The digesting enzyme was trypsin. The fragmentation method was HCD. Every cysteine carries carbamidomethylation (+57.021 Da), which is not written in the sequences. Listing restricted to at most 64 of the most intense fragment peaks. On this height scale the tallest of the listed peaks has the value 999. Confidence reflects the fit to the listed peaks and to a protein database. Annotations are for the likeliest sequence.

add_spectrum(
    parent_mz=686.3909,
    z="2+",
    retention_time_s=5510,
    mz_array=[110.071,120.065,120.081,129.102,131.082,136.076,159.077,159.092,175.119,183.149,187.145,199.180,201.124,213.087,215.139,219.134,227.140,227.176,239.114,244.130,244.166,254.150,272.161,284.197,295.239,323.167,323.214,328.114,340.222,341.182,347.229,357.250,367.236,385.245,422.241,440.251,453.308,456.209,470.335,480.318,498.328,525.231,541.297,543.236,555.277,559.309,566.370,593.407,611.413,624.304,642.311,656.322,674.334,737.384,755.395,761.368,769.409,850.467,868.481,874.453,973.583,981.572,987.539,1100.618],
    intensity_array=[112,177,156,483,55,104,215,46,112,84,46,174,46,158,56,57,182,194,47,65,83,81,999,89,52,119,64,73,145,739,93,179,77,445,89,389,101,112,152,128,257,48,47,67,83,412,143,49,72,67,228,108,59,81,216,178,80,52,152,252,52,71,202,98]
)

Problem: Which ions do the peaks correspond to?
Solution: 120.065 y1+ +T; 219.134 y2+ +V; 347.229 y3+ +K; 559.309 y5+ +PD; 674.334 y6+ +D; 761.368 y7+ +S; 874.453 y8+ +L; 987.539 y9+ +L; 1100.618 y10+ +L; 159.077 b2+ +TG; 272.161 b3+ +L; 385.245 b4+ +L; 498.328 b5+ +L; 611.413 b6+ +L; 201.124 y2-H2O+; 541.297 y5-H2O+; 656.322 y6-H2O+; 254.150 b3-H2O+; 367.236 b4-H2O+; 480.318 b5-H2O+; 593.407 b6-H2O+; 131.082 a2+; 244.166 a3+; 357.250 a4+; 470.335 a5+; 199.180 LL-CO internal; 213.087 DP internal; 227.176 LL internal; 244.130 DK internal; 284.197 GLL internal; 328.114 DPD internal; 341.182 PDK internal; 440.251 PDKV internal; 456.209 DPDK internal

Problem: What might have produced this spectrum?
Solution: TGLLLLSDPDKVT, 0.99

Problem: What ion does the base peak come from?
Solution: The signal at m/z 272.161 corresponds to b3+, namely the first 3 residues (TGL), charge 1+.

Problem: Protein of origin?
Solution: Inter-alpha-trypsin inhibitor heavy chain H4 (ITIH4, Q14624), residues 832 to 844.

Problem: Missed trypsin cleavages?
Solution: Yes, 1: after K11.